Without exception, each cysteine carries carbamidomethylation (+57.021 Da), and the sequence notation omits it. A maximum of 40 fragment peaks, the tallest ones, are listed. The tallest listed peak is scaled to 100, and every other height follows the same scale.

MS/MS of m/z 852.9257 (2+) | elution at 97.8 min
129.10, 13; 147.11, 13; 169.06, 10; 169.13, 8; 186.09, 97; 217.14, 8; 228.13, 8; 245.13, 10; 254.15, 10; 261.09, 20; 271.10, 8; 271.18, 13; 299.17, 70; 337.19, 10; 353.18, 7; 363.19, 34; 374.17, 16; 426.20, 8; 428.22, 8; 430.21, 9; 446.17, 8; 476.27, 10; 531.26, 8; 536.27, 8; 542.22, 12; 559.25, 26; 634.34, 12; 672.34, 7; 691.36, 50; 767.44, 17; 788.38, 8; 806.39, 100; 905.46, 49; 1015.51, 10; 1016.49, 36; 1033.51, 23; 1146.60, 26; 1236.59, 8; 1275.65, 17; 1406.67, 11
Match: ANIMEIQVN(deam)GGTISEK
P(correct): 0.99
Modifications: deamidation on N9 | Elemental formula: C71H121N19O27S | Precursor error: -1.8 ppm | Matched intensity: 88% | Bond coverage: 12 of 15 | Measured neutral mass: 1703.837 Da | Order not fixed by the main ion series: A1-N2, G11-T12, S14-E15
Interpreted peaks: 147.11 y1, 363.19 y3, 476.27 y4, 634.34 y6, 691.36 y7, 806.39 y8, 905.46 y9, 1033.51 y10, 1146.60 y11, 1275.65 y12, 1406.67 y13, 186.09 b2, 299.17 b3, 430.21 b4, 559.25 b5, 672.34 b6, 129.10 y1-H2O, 788.38 y8-H2O, 1015.51 y10-H2O, 1016.49 y10-NH3, 169.06 b2-NH3, 542.22 b5-NH3, 271.18 a3, 531.26 a5, 217.14 int. IM-CO, 228.13 int. NI, 245.13 int. IM, 261.09 int. ME, 374.17 int. IME

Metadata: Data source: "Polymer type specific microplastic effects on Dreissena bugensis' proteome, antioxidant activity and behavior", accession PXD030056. The biological source of the sample is Dreissena rostriformis bugensis. Sample conditions: material: digestive gland. Proteins were digested with trypsin. The experiment used Q Exactive HF-X as its mass spectrometer.